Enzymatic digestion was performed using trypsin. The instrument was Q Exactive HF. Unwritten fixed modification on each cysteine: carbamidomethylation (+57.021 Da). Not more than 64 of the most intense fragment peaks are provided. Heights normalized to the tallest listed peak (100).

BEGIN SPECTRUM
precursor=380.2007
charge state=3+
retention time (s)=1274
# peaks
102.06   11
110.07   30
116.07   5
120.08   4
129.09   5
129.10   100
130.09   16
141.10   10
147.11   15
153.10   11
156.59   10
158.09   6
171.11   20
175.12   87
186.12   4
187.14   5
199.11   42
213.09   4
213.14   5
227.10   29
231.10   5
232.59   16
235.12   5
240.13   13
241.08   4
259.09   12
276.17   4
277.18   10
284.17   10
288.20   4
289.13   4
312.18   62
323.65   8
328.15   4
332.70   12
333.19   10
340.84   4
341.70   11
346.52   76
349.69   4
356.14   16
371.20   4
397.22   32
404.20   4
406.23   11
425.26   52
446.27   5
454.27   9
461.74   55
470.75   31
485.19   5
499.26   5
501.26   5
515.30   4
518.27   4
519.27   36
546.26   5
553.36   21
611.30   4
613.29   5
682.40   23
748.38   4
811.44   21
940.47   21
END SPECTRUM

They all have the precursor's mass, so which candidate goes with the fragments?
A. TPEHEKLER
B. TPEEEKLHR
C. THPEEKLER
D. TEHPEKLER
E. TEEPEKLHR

It is B, TPEEEKLHR. Counting the matched b and y ions gives 8 for A, 15 for B, 2 for C, 3 for D and 11 for E.

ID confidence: high
Annotated peaks: 175.12 is y1 +R | 312.18 is y2 +H | 156.59 is y2++ | 425.26 is y3 +L | 213.14 is y3++ | 553.36 is y4 +K | 277.18 is y4++ | 682.40 is y5 +E | 341.70 is y5++ | 811.44 is y6 +E | 406.23 is y6++ | 470.75 is y7++ +E | 519.27 is y8++ +P | 346.52 is y8+++ | 199.11 is b2 +TP | 328.15 is b3 +E | 158.09 is y1-NH3 | 332.70 is y5-H2O++ | 333.19 is y5-NH3++ | 397.22 is y6-H2O++ | 461.74 is y7-H2O++ | 171.11 is a2 | 227.10 is internal-PE | 231.10 is internal-EE-CO | 241.08 is internal-EE-H2O | 259.09 is internal-EE | 356.14 is internal-PEE | 485.19 is internal-PEEE | 102.06 is imm. E | 110.07 is imm. H